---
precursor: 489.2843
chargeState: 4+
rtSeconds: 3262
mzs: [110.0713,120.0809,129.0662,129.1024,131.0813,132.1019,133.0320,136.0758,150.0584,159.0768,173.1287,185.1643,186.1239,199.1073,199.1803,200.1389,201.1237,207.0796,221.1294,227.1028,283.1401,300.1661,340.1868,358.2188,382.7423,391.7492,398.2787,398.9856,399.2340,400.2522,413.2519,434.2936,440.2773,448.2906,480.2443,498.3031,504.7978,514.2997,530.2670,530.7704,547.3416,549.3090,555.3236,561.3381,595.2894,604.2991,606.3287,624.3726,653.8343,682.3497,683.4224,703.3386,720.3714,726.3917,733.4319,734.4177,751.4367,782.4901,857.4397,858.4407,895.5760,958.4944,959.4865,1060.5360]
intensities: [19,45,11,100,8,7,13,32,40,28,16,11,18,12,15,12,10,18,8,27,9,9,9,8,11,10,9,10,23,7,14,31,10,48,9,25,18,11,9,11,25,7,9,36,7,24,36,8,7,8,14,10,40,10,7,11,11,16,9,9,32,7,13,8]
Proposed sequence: GAAKAVGKVIPELNGKLTGM
Reliability: 0.50
Close rivals: GAAKAVGKVLPELNGKLTGM (prob. 0.50)
These differ only by I and L, which have the same mass.
Matched peaks (best match): 150.0584 [y1], 207.0796 [y2], 549.3090 [y5], 606.3287 [y6], 720.3714 [y7], 129.0662 [b2], 399.2340 [b5], 498.3031 [b6], 555.3236 [b7], 683.4224 [b8], 782.4901 [b9], 391.7492 [b9(2+)], 895.5760 [b10], 448.2906 [b10(2+)], 561.3381 [b12(2+)], 703.3386 [y7-NH3], 382.7423 [b9-H2O(2+)], 300.1661 [NGK internal], 340.1868 [IPE internal], 398.2787 [GKVI internal], 413.2519 [LNGK internal]

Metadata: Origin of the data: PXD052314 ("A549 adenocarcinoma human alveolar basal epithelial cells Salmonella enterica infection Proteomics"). The study's record names Escherichia coli and Homo sapiens. Experimental condition: strain: A549; material: cells. No protease was added before measurement. The fragmentation method was HCD, and the measurements were made on Orbitrap Exploris 480.